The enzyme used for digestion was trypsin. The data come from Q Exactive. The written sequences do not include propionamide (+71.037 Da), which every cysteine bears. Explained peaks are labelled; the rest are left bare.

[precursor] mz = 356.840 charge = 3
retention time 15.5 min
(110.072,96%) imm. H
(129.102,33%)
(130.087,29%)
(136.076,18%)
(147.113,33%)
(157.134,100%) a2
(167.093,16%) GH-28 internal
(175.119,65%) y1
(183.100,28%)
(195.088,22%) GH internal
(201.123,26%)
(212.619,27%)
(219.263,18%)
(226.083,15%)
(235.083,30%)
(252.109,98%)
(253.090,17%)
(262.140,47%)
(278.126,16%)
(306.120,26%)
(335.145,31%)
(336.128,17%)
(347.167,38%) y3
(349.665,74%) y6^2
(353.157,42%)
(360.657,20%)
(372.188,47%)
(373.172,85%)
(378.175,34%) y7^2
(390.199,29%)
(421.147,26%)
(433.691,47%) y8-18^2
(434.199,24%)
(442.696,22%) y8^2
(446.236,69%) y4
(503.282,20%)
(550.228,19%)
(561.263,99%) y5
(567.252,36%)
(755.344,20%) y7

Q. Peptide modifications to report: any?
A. None to report.

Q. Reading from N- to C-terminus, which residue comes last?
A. Residue: arginine (R).

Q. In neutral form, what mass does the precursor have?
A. 1067.498 Da, which is the difference m/z − 1.00728 multiplied by 3.

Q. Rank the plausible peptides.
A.
1. ALEGHDVGDR, 0.99
Likely also present: NHTVDIQDK, charge 3, m/z 357.18; its peaks: 147.113 -> y1, 252.109 -> b2, 262.140 -> y2, 353.157 -> b3, 390.199 -> y3, 503.282 -> y4, 567.252 -> b5